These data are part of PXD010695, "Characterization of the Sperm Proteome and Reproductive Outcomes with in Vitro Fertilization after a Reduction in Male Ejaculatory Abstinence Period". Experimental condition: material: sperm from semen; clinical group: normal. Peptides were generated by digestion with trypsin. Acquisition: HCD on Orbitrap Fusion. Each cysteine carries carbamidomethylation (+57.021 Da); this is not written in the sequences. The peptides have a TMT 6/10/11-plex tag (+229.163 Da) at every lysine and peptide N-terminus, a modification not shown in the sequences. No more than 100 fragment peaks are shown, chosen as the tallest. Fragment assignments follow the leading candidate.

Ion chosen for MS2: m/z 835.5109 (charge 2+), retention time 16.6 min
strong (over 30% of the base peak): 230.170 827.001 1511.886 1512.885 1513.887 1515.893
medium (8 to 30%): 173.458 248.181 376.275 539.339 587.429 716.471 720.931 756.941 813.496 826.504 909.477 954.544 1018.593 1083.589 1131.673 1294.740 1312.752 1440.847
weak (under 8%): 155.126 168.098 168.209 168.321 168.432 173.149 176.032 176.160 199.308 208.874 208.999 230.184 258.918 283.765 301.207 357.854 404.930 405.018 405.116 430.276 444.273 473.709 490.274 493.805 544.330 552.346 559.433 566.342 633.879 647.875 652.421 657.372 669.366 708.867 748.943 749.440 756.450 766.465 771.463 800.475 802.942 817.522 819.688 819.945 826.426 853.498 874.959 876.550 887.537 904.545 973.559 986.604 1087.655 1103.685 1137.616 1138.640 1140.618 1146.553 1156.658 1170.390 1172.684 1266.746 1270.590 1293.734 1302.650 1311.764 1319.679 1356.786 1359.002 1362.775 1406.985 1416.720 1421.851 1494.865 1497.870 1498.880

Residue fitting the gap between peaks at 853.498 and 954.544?
The separation is 101.046, consistent with threonine (T) at residue mass 101.048.

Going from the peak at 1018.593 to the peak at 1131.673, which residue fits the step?
A difference of 113.080 is observed; it matches leucine or isoleucine (L/I), residue mass 113.084.

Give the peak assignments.
230.170 is cleaved tag | 827.001 is parent-NH3++ | 376.275 is y1 | 826.504 is parent-H2O++ | 1083.589 is y7 | 1294.740 is b7 | 1131.673 is b6 | 539.339 is y2 | 587.429 is b1 | 954.544 is y6 | 1018.593 is b5 | 716.471 is b2 | 766.465 is y4 | 853.498 is y5 | 1103.685 is a6 | 904.545 is b4 | 647.875 is b7++ | 749.440 is y4-NH3 | 817.522 is b3 | 1266.746 is a7 | 652.421 is y3 | 559.433 is a1 | 566.342 is b6++ | 876.550 is a4

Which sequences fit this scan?
1. KETSNLYK (prob. 99%)

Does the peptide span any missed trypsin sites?
After K1; 1 in total.

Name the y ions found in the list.
y1, y2, y3, y4, y5, y6 and y7.

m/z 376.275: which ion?
The signal at m/z 376.275 corresponds to y1, namely the last residue (K), charge 1+.

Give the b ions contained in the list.
b1, b2, b3, b4, b5, b6 and b7.